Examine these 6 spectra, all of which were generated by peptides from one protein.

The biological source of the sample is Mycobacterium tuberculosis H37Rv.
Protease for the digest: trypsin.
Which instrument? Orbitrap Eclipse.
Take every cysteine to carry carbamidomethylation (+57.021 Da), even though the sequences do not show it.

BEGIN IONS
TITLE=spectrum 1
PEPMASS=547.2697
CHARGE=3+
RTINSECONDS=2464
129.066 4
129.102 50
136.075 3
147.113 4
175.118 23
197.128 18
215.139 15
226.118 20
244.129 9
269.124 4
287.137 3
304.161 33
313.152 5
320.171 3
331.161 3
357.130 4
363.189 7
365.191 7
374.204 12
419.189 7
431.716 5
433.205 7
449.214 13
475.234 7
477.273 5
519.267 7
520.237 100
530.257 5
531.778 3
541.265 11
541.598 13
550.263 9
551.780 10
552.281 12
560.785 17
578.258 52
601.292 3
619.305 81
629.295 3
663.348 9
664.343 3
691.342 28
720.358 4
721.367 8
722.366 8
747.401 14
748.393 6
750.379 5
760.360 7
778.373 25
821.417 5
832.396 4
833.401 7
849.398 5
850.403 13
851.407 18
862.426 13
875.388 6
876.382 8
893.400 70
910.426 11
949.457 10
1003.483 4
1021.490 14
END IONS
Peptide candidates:
  RYEELSDKVSEER, 99%
Annotation:
520.237  y4
619.305  y5
893.400  b7
578.258  b4
304.161  y2
691.342  b5
778.373  b6
175.118  y1
560.785  b9++
747.401  y6
1021.490  b8
541.598  precursor-NH3+++
449.214  b3
862.426  y7
552.281  b9-H2O++ isotope
374.204  y6++
541.265  precursor-H2O+++
949.457  y8
551.780  b9-H2O++
244.129  internal DK
663.348  a5
550.263  a4
876.382  b7-NH3
475.234  y8++
760.360  b6-H2O
433.205  y3
875.388  b7-H2O
313.152  internal SDK-H2O
750.379  a6
431.716  y7++
1003.483  b8-H2O
287.137  y2-NH3
601.292  y5-H2O
320.171  b2
136.075  Y immonium
531.778  y9++
331.161  internal SDK

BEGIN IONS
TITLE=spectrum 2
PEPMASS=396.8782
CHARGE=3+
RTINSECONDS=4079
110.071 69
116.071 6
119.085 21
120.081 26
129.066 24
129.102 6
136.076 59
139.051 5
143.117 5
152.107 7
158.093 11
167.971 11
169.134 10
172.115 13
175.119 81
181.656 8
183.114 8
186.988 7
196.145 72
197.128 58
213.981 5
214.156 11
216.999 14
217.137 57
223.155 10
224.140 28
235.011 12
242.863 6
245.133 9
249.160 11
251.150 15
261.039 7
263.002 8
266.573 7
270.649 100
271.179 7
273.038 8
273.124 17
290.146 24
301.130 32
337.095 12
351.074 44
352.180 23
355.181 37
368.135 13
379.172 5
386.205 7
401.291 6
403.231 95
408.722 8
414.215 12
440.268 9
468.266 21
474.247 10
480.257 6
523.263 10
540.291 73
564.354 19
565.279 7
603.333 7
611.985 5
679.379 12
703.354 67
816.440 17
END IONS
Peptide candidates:
  QIMLYHLDR, 99%
Annotation:
270.649  y4++
403.231  y3
175.119  y1
540.291  y4
110.071  H immonium
703.354  y5
136.076  Y immonium
217.137  internal IM-CO
355.181  b3-H2O
301.130  internal YH
224.140  b2-H2O
290.146  y2
352.180  y5++
468.266  b4-H2O
816.440  y6
273.124  y2-NH3
251.150  internal HL
414.215  internal LYH
214.156  a2
158.093  y1-NH3
223.155  internal HL-CO
523.263  y4-NH3
474.247  y7++
245.133  internal IM
408.722  y6++
386.205  y3-NH3

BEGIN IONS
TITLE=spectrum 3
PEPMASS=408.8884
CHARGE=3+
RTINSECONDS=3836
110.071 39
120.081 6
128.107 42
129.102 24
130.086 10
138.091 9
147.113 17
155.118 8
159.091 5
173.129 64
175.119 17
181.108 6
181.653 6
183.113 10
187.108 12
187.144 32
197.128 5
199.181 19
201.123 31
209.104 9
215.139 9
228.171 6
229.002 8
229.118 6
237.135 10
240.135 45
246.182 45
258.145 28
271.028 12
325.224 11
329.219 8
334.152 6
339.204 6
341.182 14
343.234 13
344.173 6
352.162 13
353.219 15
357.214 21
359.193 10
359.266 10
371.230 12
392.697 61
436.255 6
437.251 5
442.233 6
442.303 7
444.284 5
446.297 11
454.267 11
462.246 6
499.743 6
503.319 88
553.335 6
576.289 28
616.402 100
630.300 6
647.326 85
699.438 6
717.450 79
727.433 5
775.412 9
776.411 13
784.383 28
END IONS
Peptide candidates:
  LLDVHANTWR, 99%
Annotation:
647.326  y5
392.697  y6++
110.071  H immonium
784.383  y6
576.289  y4
199.181  a2
175.119  y1
352.162  internal DVH
442.233  y7++
344.173  y2-NH3
499.743  y8++
462.246  y3
630.300  y5-NH3
159.091  W immonium
Probable co-eluting peptide: VTIGSIVK (2+, m/z 408.76): y1 147.113, b2 201.123, y2 246.182, y3 359.266, b4 371.230, y4 446.297, y5 503.319, y6 616.402, y7 717.450

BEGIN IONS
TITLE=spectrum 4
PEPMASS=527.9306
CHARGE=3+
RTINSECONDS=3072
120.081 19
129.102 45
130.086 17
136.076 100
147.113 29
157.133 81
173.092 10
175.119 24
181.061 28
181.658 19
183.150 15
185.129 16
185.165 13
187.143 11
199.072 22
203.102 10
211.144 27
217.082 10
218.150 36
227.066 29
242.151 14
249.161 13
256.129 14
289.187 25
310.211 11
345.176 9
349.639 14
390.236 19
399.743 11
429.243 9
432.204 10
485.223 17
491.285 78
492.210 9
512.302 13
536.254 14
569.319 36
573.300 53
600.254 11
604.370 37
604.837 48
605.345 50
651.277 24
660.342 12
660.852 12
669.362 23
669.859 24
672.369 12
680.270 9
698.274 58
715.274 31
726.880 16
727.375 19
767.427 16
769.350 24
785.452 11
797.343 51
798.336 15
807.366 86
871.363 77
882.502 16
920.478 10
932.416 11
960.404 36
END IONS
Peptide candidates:
  EDEADRVYITTAAK, 99%
Annotation:
136.076  Y immonium
491.285  y5
698.274  b6-H2O
797.343  b7-H2O
604.837  y11++
129.102  y1-H2O
604.370  y6
960.404  b8-H2O
218.150  y2
569.319  y10++
147.113  y1
227.066  b2-H2O
289.187  y3
669.859  y12++ isotope
669.362  y12++
727.375  y13++ isotope
390.236  y4
130.086  y1-NH3
767.427  y7
726.880  y13++
798.336  b7-NH3
349.639  b6-H2O++
660.852  y12-NH3++
173.092  internal TA
203.102  internal TT
217.082  a2
345.176  internal TTAA

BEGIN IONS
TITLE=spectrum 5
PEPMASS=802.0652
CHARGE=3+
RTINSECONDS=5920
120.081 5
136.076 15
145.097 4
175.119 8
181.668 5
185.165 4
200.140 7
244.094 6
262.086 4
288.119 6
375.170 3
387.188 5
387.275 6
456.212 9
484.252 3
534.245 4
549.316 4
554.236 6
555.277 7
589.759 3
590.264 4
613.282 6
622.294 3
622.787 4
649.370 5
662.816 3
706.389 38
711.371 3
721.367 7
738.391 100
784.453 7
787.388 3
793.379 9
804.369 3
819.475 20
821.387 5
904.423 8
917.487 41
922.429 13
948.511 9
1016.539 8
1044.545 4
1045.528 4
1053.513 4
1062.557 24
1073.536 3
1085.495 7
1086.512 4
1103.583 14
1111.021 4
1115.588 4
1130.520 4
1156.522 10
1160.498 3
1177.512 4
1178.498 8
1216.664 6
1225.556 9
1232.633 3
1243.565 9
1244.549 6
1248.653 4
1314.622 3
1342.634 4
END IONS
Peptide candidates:
  TAYDRDVTYASVNEIGFDVLR, 99%
Annotation:
706.389  y6
1062.557  y9
819.475  y7
136.076  Y immonium
922.429  b8
1156.522  b10
1225.556  b11-H2O
1243.565  b11
948.511  y8
175.119  y1
904.423  b8-H2O
1085.495  b9
387.275  y3
244.094  internal NE
613.282  b11-H2O++
120.081  F immonium
821.387  b7
649.370  y5
1045.528  y9-NH3
1248.653  y11
1044.545  y9-H2O
1342.634  b12
590.264  b5-NH3
145.097  a2
534.245  b9-H2O++
662.816  b12-H2O++
Probable co-eluting peptide: TGEVLSVPVGDGFLGR (2+, m/z 801.93): b3 288.119, b4 387.188, y5 549.316, y7 721.367, y9 917.487, y11 1103.583, y12 1216.664

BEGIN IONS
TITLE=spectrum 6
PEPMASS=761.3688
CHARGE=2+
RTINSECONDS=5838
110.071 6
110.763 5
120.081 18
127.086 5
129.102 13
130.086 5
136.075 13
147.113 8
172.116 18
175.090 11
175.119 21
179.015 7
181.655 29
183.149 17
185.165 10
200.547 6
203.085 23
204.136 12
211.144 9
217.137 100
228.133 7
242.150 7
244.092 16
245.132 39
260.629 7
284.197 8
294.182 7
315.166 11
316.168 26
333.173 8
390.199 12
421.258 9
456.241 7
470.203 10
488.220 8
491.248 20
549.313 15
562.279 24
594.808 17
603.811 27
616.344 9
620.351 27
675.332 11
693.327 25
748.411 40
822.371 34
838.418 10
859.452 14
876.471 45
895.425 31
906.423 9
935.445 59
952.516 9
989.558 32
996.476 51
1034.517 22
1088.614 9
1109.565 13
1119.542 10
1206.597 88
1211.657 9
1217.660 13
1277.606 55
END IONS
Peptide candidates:
  MLAGDVIEMATGEGK, 99%
Annotation:
217.137  a2
935.445  y9
1277.606  y13
245.132  b2
822.371  y8
316.168  b3
693.327  y7
562.279  y6
1034.517  y10
491.248  y5
244.092  internal AGD
129.102  y1-H2O
390.199  y4
204.136  y2
315.166  y3-H2O
470.203  b5-H2O
488.220  b5
147.113  y1
333.173  y3
242.150  internal LAG
130.086  y1-NH3
Probable co-eluting peptide: AAM(+15.99)GYTGSPTIEVLQQAQFVR (3+, m/z 761.72): y1 175.119, y3 421.258, y4 549.313, y5 620.351, y6 748.411, y7 876.471, y8 989.558, y10 1217.660

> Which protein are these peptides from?
Protein translocase subunit SecA 2 (secA2, P9WGP3).

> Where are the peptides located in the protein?
MLAGDVIEMATGEGK (131-145), TAYDRDVTYASVNEIGFDVLR (205-225), EDEADRVYITTAAK (444-457), LLDVHANTWR (635-644), RYEELSDKVSEER (680-692), QIMLYHLDR (699-707).

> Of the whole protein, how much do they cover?
Sequence coverage is 10% (82 of 808 residues).